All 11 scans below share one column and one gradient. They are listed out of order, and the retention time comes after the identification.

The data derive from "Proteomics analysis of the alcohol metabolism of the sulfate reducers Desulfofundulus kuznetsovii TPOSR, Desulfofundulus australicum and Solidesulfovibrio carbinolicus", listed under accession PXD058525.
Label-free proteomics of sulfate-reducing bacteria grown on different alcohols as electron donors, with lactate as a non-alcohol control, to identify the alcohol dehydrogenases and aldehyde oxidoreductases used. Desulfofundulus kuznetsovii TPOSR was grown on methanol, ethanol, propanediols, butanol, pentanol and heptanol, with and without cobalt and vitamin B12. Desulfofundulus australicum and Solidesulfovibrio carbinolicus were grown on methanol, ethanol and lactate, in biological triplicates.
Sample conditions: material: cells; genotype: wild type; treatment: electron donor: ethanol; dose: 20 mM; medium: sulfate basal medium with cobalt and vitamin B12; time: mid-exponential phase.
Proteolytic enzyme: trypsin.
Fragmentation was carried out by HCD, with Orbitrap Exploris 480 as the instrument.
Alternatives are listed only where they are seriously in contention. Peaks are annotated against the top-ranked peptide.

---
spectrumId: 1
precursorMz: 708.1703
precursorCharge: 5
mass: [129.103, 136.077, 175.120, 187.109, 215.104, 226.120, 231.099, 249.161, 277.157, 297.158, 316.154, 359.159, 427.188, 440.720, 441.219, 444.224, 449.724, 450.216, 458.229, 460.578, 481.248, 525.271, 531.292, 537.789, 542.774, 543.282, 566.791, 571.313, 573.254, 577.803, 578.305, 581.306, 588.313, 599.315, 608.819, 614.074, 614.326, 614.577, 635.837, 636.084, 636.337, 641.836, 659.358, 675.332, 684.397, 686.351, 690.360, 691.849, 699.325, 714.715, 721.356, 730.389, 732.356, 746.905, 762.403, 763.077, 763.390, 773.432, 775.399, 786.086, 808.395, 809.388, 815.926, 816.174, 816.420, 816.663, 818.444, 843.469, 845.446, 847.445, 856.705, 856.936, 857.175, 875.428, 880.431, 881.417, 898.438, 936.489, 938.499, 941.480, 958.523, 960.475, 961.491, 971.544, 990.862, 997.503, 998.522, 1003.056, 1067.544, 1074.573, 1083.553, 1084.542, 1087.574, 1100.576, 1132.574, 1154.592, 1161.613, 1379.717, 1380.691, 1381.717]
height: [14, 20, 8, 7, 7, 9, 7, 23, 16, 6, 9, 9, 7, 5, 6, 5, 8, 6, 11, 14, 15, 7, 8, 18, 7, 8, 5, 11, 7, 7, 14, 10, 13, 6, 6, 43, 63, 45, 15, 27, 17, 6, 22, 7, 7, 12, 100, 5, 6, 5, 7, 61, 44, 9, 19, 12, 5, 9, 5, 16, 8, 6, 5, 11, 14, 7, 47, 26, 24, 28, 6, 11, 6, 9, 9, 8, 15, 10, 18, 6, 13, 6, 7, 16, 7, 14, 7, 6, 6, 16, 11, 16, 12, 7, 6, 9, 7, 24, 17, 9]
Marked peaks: 136.077 [Imm-Y] | 175.120 [y(1)] | 226.120 [internal PAG] | 249.161 [a(2)] | 277.157 [b(2)] | 297.158 [internal PQA] | 316.154 [internal ESV] | 440.720 [b(7)-H2O 2+] | 444.224 [internal PQAF] | 449.724 [b(7) 2+] | 450.216 [internal PAGSH] | 460.578 [y(12) 3+] | 531.292 [y(5)] | 542.774 [b(9) 2+] | 577.803 [y(10) 2+] | 578.305 [internal PAGSHK] | 641.836 [y(11) 2+] | 690.360 [y(12) 2+] | 746.905 [y(13) 2+] | 762.403 [y(21) 3+] | 773.432 [y(7)] | 786.086 [y(22) 3+] | 847.445 [y(24) 3+] | 880.431 [b(7)-H2O] | 881.417 [b(7)-NH3] | 898.438 [b(7)] | 936.489 [y(8)] | 938.499 [y(17) 2+] | 997.503 [b(8)] | 1084.542 [b(9)] | 1087.574 [y(30) 3+] | 1154.592 [y(10)] | 1379.717 [y(12)]
Assignment: IYYKNESVSPAGSHKPNTAIPQAFYNKAEGVR [very strong]
Probable second peptide in the scan: LSQELLGDGEVQK (2+), giving 458.229 [b(4)] | 571.313 [b(5)] | 675.332 [y(6)] | 684.397 [b(6)] | 732.356 [y(7)] | 845.446 [y(8)] | 958.523 [y(9)]
Eluted at 20.9 min

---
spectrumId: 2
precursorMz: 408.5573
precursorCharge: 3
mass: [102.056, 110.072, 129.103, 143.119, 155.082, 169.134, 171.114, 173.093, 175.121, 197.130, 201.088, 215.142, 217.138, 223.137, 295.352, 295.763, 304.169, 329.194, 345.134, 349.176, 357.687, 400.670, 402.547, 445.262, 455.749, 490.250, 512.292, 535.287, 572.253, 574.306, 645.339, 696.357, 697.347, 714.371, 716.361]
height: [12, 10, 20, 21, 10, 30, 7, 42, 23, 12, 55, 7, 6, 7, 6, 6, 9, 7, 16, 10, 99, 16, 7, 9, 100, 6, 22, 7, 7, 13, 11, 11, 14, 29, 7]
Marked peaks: 102.056 [Imm-E] | 155.082 [internal PG] | 169.134 [internal PV-CO] | 173.093 [a(2)] | 175.121 [y(1)] | 197.130 [internal PV] | 201.088 [b(2)] | 223.137 [y(3) 2+] | 304.169 [y(8) 3+] | 349.176 [y(6)-NH3 2+] | 357.687 [y(6) 2+] | 445.262 [y(3)] | 455.749 [y(8) 2+] | 512.292 [y(9) 2+] | 696.357 [y(6)-H2O] | 697.347 [y(6)-NH3] | 714.371 [y(6)]
Assignment: AELPVPGDNRR [very strong]
Eluted at 12.9 min

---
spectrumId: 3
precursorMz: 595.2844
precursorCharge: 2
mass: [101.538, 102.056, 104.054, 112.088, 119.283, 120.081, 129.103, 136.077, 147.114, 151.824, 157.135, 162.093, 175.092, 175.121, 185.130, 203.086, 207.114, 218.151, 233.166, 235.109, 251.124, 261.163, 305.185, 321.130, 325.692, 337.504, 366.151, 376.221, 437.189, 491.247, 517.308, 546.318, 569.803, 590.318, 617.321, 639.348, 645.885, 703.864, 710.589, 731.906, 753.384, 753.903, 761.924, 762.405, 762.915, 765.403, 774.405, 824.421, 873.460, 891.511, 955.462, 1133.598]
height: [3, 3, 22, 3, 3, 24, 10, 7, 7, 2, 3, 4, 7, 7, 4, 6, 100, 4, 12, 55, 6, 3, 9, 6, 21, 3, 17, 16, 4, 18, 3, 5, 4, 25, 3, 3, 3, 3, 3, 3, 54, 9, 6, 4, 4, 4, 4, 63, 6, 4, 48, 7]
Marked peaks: 104.054 [Imm-M] | 120.081 [Imm-F] | 129.103 [y(1)-H2O] | 136.077 [Imm-Y] | 147.114 [y(1)] | 175.092 [internal MA-CO] | 203.086 [internal MA] | 207.114 [a(2)] | 218.151 [y(2)] | 235.109 [b(2)] | 305.185 [y(3)] | 366.151 [b(3)] | 376.221 [y(4)] | 437.189 [b(4)] | 491.247 [y(5)] | 590.318 [y(6)] | 753.384 [y(7)] | 824.421 [y(8)] | 955.462 [y(9)]
Assignment: SFMAYVDASAK [very strong]
Eluted at 27.6 min

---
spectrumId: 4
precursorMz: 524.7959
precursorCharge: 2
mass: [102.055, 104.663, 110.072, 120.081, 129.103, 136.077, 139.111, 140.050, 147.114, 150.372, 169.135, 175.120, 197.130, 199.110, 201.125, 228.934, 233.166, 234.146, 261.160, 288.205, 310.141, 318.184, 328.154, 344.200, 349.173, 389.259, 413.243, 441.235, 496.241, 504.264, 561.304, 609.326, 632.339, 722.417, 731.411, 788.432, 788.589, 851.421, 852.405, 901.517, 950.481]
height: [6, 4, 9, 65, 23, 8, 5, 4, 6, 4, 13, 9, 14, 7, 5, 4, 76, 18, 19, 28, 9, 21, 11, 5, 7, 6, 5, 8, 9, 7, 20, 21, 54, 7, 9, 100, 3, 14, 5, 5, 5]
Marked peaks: 120.081 [Imm-F] | 175.120 [y(1)] | 233.166 [a(2)] | 261.160 [b(2)] | 288.205 [y(2)] | 318.184 [b(3)] | 561.304 [y(5)] | 632.339 [y(6)] | 731.411 [y(7)] | 788.432 [y(8)] | 901.517 [y(9)]
Assignment: FLGVAGTDLR [very strong]
Eluted at 26.8 min

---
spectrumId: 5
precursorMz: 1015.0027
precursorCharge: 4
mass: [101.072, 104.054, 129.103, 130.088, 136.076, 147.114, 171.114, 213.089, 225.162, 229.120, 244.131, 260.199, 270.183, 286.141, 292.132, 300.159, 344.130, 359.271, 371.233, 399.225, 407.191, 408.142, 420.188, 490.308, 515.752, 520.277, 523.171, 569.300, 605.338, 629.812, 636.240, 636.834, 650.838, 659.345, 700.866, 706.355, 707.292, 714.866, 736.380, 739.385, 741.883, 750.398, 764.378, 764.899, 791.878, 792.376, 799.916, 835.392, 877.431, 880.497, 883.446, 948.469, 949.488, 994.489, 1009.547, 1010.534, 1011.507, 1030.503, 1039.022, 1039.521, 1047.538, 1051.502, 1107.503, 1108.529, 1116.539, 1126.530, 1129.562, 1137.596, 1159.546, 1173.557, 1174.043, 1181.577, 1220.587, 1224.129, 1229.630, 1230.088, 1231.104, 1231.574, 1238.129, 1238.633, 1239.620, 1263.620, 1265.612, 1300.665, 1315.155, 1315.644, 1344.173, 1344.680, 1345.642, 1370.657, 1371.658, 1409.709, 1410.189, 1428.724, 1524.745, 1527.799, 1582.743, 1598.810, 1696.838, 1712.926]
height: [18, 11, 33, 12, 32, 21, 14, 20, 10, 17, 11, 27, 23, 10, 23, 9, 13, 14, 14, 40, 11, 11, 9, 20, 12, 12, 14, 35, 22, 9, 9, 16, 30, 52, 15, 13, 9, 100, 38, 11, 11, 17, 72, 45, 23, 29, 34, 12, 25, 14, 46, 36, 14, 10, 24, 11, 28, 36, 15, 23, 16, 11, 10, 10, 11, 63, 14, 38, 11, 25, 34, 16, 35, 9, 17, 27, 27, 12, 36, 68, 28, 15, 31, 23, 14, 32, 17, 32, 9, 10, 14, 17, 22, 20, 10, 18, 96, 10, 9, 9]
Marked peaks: 101.072 [Imm-Q] | 104.054 [Imm-M] | 129.103 [y(1)-H2O] | 130.088 [y(1)-NH3] | 136.076 [Imm-Y] | 147.114 [y(1)] | 171.114 [b(2)] | 213.089 [internal PD] | 229.120 [internal VE] | 244.131 [internal DK] | 260.199 [y(2)] | 270.183 [b(3)] | 286.141 [internal GVE] | 292.132 [internal QY] | 300.159 [internal AID] | 344.130 [internal PDM] | 359.271 [y(3)] | 371.233 [a(4)] | 399.225 [b(4)] | 408.142 [internal DEY] | 420.188 [internal QYQ] | 490.308 [y(4)] | 520.277 [internal YDKI] | 523.171 [internal DEYD] | 569.300 [b(10) 2+] | 605.338 [y(5)] | 650.838 [b(11) 2+] | 706.355 [b(12)-NH3 2+] | 714.866 [b(12) 2+] | 736.380 [y(6)] | 791.878 [y(13) 2+] | 792.376 [y(13) 2+ M+1] | 799.916 [b(14) 2+] | 880.497 [b(8)] | 883.446 [y(7)] | 994.489 [y(8)-NH3] | 1009.547 [b(9)] | 1011.507 [y(8)] | 1051.502 [y(17) 2+] | 1107.503 [y(18)-NH3 2+] | 1108.529 [y(9)-H2O] | 1126.530 [y(9)] | 1137.596 [b(10)] | 1173.557 [y(19) 2+] | 1181.577 [b(20) 2+] | 1229.630 [b(21)-NH3 2+] | 1230.088 [y(20) 2+] | 1238.129 [b(21) 2+] | 1238.633 [b(21) 2+ M+1] | 1239.620 [y(10)] | 1265.612 [y(21) 2+] | 1300.665 [b(11)] | 1315.155 [y(22) 2+] | 1344.173 [b(23) 2+] | 1344.680 [b(23) 2+ M+1] | 1370.657 [y(11)] | 1371.658 [y(11) M+1] | 1409.709 [b(24) 2+] | 1428.724 [b(12)] | 1524.745 [y(25) 2+] | 1527.799 [b(13)] | 1582.743 [y(13)] | 1598.810 [b(14)]
Assignment: LGVEPERVEQYQVAIDEYDKIPDMIDQFMDMVLK [very strong]
Eluted at 55.5 min

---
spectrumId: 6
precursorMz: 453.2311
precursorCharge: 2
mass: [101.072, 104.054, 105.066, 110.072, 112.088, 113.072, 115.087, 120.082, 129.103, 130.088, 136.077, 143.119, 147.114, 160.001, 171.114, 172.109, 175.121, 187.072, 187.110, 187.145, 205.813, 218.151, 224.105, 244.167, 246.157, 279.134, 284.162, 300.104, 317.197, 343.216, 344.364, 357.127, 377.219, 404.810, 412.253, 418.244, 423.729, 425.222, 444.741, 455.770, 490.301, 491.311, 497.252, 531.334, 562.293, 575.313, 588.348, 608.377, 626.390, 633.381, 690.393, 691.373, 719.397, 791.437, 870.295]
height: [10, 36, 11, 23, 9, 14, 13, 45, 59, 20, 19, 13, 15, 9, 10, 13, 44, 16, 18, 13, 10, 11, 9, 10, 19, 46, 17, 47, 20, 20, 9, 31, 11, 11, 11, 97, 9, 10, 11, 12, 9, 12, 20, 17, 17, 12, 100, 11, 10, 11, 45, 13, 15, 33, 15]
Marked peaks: 104.054 [Imm-M] | 112.088 [Imm-R-NH3] | 175.121 [y(1)] | 187.072 [b(2)] | 246.157 [y(2)] | 300.104 [b(3)-H2O] | 317.197 [y(3)] | 357.127 [b(4)-H2O] | 418.244 [y(4)] | 531.334 [y(5)] | 588.348 [y(6)] | 719.397 [y(7)]
Assignment: EGMGLTAAR [very strong]
Eluted at 13.5 min

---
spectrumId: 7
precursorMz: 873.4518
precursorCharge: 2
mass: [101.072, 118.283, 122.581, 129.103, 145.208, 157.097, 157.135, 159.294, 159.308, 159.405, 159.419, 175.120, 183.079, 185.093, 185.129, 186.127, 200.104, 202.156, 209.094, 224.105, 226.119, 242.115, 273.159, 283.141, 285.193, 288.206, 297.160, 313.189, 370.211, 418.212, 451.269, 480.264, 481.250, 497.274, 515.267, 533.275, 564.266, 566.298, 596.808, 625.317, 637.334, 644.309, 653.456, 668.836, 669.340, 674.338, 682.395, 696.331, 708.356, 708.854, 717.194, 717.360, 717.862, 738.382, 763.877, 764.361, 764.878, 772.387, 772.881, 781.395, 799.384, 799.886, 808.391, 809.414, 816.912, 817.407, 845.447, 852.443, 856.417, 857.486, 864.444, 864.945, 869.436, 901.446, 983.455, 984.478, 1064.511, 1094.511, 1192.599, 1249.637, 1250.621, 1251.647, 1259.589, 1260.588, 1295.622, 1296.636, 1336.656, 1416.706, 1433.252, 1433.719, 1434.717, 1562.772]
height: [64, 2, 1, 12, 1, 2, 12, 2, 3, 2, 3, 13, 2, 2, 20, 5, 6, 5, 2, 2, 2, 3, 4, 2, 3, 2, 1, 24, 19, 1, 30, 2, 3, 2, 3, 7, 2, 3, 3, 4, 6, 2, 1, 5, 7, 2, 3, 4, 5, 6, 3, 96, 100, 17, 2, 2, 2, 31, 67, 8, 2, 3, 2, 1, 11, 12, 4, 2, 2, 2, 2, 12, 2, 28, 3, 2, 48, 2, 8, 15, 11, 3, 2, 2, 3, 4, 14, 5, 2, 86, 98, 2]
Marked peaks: 101.072 [Imm-Q] | 157.097 [internal PS-CO] | 157.135 [a(2)] | 175.120 [y(1)] | 185.093 [internal PS] | 185.129 [b(2)] | 200.104 [internal AQ] | 224.105 [internal PSG-H2O] | 226.119 [internal QP] | 242.115 [internal PSG] | 273.159 [internal SGK] | 285.193 [a(3)] | 288.206 [y(2)] | 297.160 [internal AQP] | 313.189 [b(3)] | 370.211 [internal PSGK] | 451.269 [y(3)] | 497.274 [b(5)] | 533.275 [internal PSGKY] | 566.298 [y(4)] | 596.808 [y(9) 2+] | 625.317 [y(10) 2+] | 637.334 [y(5)] | 668.836 [y(11) 2+] | 669.340 [y(11) 2+ M+1] | 682.395 [b(7)] | 708.356 [y(12)-H2O 2+] | 708.854 [y(12)-NH3 2+] | 717.360 [y(12) 2+] | 717.862 [y(12) 2+ M+1] | 738.382 [y(6)] | 772.387 [y(13)-H2O 2+] | 772.881 [y(13)-NH3 2+] | 781.395 [y(13) 2+] | 808.391 [y(14)-NH3 2+] | 816.912 [y(14) 2+] | 817.407 [y(14) 2+ M+1] | 845.447 [b(8)] | 864.444 [precursor-H2O 2+] | 864.945 [precursor-NH3 2+] | 901.446 [y(7)] | 1064.511 [y(8)] | 1192.599 [y(9)] | 1249.637 [y(10)] | 1295.622 [b(12)] | 1336.656 [y(11)] | 1416.706 [y(12)-NH3] | 1433.719 [y(12)] | 1434.717 [y(12) M+1]
Assignment: LAQPSGKYYTADYLR [very strong]
Eluted at 21.9 min

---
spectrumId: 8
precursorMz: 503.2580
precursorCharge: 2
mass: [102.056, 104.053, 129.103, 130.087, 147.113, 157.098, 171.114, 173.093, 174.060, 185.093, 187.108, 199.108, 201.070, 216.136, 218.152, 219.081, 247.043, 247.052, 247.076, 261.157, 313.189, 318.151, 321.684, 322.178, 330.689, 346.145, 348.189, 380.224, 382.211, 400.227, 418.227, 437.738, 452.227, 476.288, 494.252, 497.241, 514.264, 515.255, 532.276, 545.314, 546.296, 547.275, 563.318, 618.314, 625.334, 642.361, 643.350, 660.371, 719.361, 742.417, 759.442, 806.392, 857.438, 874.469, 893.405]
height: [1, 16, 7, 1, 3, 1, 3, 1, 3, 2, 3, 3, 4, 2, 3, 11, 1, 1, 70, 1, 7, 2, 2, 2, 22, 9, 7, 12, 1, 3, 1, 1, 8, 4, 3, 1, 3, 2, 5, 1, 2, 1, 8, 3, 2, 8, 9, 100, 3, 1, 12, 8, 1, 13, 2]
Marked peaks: 104.053 [Imm-M] | 129.103 [y(1)-H2O] | 130.087 [y(1)-NH3] | 147.113 [y(1)] | 157.098 [internal PS-CO] | 185.093 [internal PS] | 216.136 [internal SK] | 219.081 [a(2)] | 247.076 [b(2)] | 261.157 [y(2)] | 313.189 [internal PSK] | 318.151 [a(3)] | 321.684 [y(6)-H2O 2+] | 322.178 [y(6)-NH3 2+] | 330.689 [y(6) 2+] | 346.145 [b(3)] | 348.189 [y(3)] | 380.224 [y(7) 2+] | 437.738 [y(8) 2+] | 476.288 [y(4)] | 494.252 [precursor-H2O 2+] | 514.264 [internal PSKSN] | 546.296 [y(5)-NH3] | 563.318 [y(5)] | 642.361 [y(6)-H2O] | 643.350 [y(6)-NH3] | 660.371 [y(6)] | 742.417 [y(7)-NH3] | 759.442 [y(7)] | 857.438 [y(8)-NH3] | 874.469 [y(8)]
Assignment: MDVPSKSNK [very strong]
Eluted at 6.3 min

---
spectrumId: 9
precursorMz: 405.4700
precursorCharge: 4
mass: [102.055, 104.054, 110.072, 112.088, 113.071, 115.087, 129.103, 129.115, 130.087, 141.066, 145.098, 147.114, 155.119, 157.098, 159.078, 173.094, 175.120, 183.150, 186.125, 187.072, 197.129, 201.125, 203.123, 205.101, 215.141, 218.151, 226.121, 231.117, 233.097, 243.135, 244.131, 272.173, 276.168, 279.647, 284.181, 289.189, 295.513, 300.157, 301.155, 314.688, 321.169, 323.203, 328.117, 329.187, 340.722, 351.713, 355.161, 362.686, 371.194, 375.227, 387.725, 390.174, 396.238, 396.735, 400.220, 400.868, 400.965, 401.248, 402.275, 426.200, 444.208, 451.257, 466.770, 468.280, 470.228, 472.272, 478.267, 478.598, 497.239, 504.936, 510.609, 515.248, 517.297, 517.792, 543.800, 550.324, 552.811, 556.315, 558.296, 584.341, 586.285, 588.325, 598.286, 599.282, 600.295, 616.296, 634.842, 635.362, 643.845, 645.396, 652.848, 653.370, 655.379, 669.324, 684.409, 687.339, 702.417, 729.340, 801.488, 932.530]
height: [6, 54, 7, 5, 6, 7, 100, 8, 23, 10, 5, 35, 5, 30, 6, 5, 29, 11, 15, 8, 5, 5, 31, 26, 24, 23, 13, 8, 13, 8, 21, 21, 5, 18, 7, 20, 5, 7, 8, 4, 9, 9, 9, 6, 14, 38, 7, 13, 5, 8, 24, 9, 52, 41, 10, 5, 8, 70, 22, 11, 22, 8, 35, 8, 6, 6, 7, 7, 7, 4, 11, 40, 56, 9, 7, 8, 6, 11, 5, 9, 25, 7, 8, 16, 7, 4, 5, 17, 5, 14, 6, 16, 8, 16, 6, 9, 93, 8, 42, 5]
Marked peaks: 102.055 [Imm-E] | 104.054 [Imm-M] | 129.103 [y(1)-H2O] | 130.087 [y(1)-NH3] | 145.098 [y(3) 2+] | 147.114 [y(1)] | 157.098 [internal VG] | 159.078 [a(2)] | 173.094 [internal AT] | 186.125 [internal GK] | 187.072 [b(2)] | 201.125 [y(2)-NH3] | 203.123 [internal MV-CO] | 205.101 [internal TM-CO] | 218.151 [y(2)] | 231.117 [internal MV] | 233.097 [internal TM] | 244.131 [internal DK] | 289.189 [y(3)] | 300.157 [internal DLA] | 301.155 [internal GKD] | 314.688 [y(6)-NH3 2+] | 323.203 [y(6) 2+] | 351.713 [y(7) 2+] | 371.194 [internal DLAA] | 400.220 [internal KEAA] | 400.965 [precursor-H2O 4+] | 401.248 [y(8) 2+] | 402.275 [y(4)] | 426.200 [b(4)-H2O] | 444.208 [b(4)] | 466.770 [y(9) 2+] | 478.267 [y(14) 3+] | 478.598 [y(14) 3+ M+1] | 497.239 [b(5)-H2O] | 515.248 [b(5)] | 517.297 [y(5)] | 543.800 [y(11)-H2O 2+] | 552.811 [y(11) 2+] | 558.296 [a(6)] | 586.285 [b(6)] | 588.325 [y(12) 2+] | 600.295 [b(12)-H2O 2+] | 643.845 [y(13)-H2O 2+] | 645.396 [y(6)] | 652.848 [y(13) 2+] | 669.324 [b(7)-H2O] | 684.409 [y(7)-H2O] | 687.339 [b(7)] | 702.417 [y(7)] | 801.488 [y(8)] | 932.530 [y(9)]
Assignment: ADKEAATMVGKDLAAK [very strong]
Eluted at 13.2 min

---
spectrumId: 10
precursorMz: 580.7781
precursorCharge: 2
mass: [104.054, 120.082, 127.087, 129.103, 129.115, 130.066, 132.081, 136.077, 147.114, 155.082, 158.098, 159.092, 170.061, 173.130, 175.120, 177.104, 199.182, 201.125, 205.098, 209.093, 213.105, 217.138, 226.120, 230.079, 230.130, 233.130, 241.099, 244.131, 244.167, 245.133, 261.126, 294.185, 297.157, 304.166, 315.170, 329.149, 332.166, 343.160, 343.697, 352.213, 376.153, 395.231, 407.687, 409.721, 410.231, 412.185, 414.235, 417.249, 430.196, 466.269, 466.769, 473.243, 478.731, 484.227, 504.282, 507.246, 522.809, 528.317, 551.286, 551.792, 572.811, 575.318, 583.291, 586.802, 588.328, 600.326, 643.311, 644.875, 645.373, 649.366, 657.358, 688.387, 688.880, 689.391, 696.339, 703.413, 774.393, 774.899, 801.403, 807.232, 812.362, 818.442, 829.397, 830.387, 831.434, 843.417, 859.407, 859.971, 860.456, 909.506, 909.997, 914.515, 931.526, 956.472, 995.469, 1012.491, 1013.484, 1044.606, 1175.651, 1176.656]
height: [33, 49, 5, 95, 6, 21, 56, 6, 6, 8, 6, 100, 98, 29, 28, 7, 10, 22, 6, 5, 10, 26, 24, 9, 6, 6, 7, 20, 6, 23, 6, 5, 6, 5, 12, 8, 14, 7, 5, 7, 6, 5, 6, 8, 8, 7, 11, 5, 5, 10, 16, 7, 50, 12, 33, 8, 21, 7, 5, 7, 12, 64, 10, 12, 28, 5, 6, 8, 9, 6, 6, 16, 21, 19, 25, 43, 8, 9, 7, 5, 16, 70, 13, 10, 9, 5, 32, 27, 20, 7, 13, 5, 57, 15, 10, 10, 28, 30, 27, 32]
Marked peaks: 120.082 [Imm-F] | 129.103 [y(1)-H2O] | 136.077 [Imm-Y] | 147.114 [y(1)] | 159.092 [Imm-W] | 177.104 [a(2)] | 205.098 [b(2)] | 294.185 [y(2)] | 395.231 [y(3)] | 430.196 [y(6) 2+] | 478.731 [y(7) 2+] | 507.246 [y(8) 2+] | 696.339 [y(5)] | 859.407 [y(6)] | 956.472 [y(7)] | 995.469 [y(8)-H2O] | 1013.484 [y(8)]
Assignment: FGPYDWTFK [very strong]
Probable second peptide in the scan: WADKVGGDISIMLLDKASLER (4+), giving 175.120 [y(1)] | 304.166 [y(2)] | 417.249 [y(3)] | 504.282 [y(4)] | 575.318 [y(5)] | 703.413 [y(6)] | 818.442 [y(7)] | 931.526 [y(8)] | 1044.606 [y(9)] | 1175.651 [y(10)]
Eluted at 36.4 min

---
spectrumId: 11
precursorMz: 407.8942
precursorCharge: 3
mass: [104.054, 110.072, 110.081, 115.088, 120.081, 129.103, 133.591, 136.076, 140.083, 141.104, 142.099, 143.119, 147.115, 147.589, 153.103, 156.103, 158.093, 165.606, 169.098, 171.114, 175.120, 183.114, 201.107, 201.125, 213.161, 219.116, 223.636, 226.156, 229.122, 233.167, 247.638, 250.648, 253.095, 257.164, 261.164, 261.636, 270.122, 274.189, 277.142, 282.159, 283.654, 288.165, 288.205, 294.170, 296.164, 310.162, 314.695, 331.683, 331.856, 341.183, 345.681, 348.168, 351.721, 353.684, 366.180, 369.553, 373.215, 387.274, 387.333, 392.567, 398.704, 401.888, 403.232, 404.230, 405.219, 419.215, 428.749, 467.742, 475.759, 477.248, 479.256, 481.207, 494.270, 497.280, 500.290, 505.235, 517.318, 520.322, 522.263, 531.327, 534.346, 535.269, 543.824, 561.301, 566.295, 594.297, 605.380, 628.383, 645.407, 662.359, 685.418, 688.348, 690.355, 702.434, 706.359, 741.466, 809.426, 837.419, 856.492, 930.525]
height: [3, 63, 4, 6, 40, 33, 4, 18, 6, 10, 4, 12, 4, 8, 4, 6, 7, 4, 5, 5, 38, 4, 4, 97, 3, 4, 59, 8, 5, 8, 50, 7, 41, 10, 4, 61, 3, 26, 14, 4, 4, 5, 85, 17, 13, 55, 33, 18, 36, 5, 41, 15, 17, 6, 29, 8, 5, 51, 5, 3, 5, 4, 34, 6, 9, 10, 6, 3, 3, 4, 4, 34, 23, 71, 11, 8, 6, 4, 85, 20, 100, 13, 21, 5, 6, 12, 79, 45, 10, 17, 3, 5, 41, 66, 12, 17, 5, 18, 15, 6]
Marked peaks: 110.072 [Imm-H] | 158.093 [y(1)-NH3] | 175.120 [y(1)] | 201.125 [a(2)] | 229.122 [b(2)] | 257.164 [y(4)-H2O 2+] | 288.205 [y(2)] | 314.695 [y(5) 2+] | 331.856 [y(8) 3+] | 341.183 [internal PKD] | 348.168 [b(3)-H2O] | 366.180 [b(3)] | 369.553 [y(9) 3+] | 401.888 [precursor-H2O 3+] | 403.232 [y(3)] | 428.749 [y(7) 2+] | 467.742 [b(8) 2+] | 481.207 [b(4)] | 497.280 [y(8) 2+] | 531.327 [y(4)] | 566.295 [a(5)] | 594.297 [b(5)] | 628.383 [y(5)] | 741.466 [y(6)] | 856.492 [y(7)]
Assignment: DIHDIPKDLR [very strong]
Probable second peptide in the scan: HRPMPAFIVR (3+), giving 274.189 [y(2)] | 294.170 [b(2)] | 387.274 [y(3)] | 522.263 [b(4)] | 534.346 [y(4)] | 605.380 [y(5)] | 690.355 [b(6)] | 702.434 [y(6)] | 837.419 [b(7)] | 930.525 [y(8)]
Eluted at 16.2 min